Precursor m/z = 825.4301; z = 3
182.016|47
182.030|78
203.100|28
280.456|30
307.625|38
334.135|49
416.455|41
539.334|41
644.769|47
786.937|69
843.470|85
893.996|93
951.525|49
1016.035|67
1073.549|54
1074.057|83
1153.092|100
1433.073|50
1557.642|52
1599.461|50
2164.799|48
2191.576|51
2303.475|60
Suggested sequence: GLGTDEDTLIEILTTRSNEQIR (0.90)
Modified residues: none
Molecular formula: C103H176N30O40
Explained intensity: 38%
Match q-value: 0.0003
Species: Mus musculus
Observed mass: 2473.268 Da
Interpreted peaks: 786.937: y13^2 | 843.470: y14^2 | 893.996: y15^2 | 951.525: y16^2 | 1016.035: y17^2 | 1073.549: y18^2 | 1074.057: y18^2+i

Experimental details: The material is from Mus musculus. The study asks whether galectin-3 released by differentiating or mechanically strained muscle cells acts as a myokine that impairs osteoblast differentiation. Proteomics covered secretomes of differentiating C2C12 myoblasts and lysates of MC-3T3 osteoblast progenitors differentiated for 0 or 3 days with or without recombinant galectin-3. Cell proteins acetone-precipitated, dissolved in urea, trypsin-digested, reduced with DTT, alkylated with IAA, C18 cleanup; C18 Hypersil Gold 90 min gradient; Q Exactive DDA top7, CID with ion-trap fragment spectra; spectral counting. The proteins were cleaved with trypsin. Instrument for these spectra: Q Exactive.